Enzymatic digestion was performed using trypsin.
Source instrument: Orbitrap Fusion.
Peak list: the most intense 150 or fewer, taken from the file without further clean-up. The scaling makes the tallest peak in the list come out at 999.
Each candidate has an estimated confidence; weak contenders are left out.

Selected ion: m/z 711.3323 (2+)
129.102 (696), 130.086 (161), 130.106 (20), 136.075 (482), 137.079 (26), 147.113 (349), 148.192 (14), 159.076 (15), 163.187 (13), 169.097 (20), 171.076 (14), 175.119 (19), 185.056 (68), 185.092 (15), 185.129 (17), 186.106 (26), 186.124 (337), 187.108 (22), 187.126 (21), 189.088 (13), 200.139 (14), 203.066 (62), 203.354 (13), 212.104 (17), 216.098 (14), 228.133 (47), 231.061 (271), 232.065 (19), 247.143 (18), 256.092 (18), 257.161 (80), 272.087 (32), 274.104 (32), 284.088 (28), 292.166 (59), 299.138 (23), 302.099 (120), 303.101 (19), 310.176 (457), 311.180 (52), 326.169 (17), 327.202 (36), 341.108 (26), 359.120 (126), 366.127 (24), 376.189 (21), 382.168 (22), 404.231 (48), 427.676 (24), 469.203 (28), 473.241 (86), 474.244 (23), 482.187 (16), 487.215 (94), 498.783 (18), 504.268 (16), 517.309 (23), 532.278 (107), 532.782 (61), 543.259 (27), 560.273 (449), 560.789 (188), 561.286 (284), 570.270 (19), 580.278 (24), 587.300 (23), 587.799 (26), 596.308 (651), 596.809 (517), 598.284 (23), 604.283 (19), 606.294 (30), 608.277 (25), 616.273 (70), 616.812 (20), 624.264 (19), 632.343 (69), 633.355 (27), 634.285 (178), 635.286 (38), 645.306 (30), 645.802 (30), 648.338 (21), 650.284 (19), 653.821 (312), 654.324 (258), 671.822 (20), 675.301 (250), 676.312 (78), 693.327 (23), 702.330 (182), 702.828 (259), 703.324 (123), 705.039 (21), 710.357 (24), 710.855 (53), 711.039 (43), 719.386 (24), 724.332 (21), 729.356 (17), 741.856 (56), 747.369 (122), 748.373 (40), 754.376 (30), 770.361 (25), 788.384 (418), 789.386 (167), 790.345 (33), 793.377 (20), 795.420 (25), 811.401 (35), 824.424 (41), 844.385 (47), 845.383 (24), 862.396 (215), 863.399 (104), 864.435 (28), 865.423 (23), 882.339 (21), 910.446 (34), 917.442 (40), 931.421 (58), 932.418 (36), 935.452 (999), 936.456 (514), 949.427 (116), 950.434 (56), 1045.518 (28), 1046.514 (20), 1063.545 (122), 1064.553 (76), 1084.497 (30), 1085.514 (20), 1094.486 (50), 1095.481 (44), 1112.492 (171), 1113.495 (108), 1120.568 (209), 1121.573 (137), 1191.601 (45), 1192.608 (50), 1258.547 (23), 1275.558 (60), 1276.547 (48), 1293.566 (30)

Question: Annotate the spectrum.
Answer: 147.113 y1 +K, 310.176 y2 +Y, 473.241 y3 +Y, 560.273 y4 +S, 675.301 y5 +D, 788.384 y6 +L, 935.452 y7 +F, 1063.545 y8 +K, 532.278 y8^2+, 1120.568 y9 +G, 560.789 y9^2+, 1191.601 y10 +A, 596.308 y10^2+, 653.821 y11^2+ +D, 231.061 b2 +DD, 302.099 b3 +A, 359.120 b4 +G, 487.215 b5 +K, 634.285 b6 +F, 747.369 b7 +L, 862.396 b8 +D, 949.427 b9 +S, 1112.492 b10 +Y, 1275.558 b11 +Y, 129.102 y1-18, 130.086 y1-17, 292.166 y2-18, 917.442 y7-18, 587.300 y10-18^2+, 587.799 y10-17^2+, 645.306 y11-17^2+, 284.088 b3-18, 341.108 b4-18, 469.203 b5-18, 616.273 b6-18, 729.356 b7-18, 844.385 b8-18, 931.421 b9-18, 1094.486 b10-18, 203.066 a2, 274.104 a3, 1084.497 a10, 702.330 prec-18^2+, 186.124 internal GK, 257.161 internal AGK, 376.189 internal FLD, 404.231 internal AGKF, 136.075 Imm-Y, 130.106 y1-18 13C, 137.079 Imm-Y 13C, 187.126 internal GK 13C, 232.065 b2 13C, 303.101 b3 13C, 311.180 y2 13C, 474.244 y3 13C, 532.782 y8^2+ 13C, 596.809 y10^2+ 13C, 635.286 b6 13C, 645.802 y11-17^2+ 13C, 654.324 y11^2+ 13C, 702.828 prec-18^2+ 13C, 703.324 prec-18^2+ 13C2, 748.373 b7 13C, 789.386 y6 13C, 845.383 b8-18 13C, 863.399 b8 13C, 932.418 b9-18 13C, 936.456 y7 13C, 950.434 b9 13C, 1064.553 y8 13C, 1095.481 b10-18 13C, 1113.495 b10 13C, 1121.573 y9 13C, 1192.608 y10 13C

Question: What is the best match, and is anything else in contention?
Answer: DDAGKFLDSYYK
Conf.: high, 99%

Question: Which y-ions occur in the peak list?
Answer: y1, y2, y3, y4, y5, y6, y7, y8, y9, y10 and y11.

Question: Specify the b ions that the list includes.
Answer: b2, b3, b4, b5, b6, b7, b8, b9, b10 and b11.

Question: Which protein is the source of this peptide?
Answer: Pyruvate, phosphate dikinase (ppdK, A0A3E2VQK9, Enterocloster citroniae), residues 782 to 793 (shared; other genes: 2).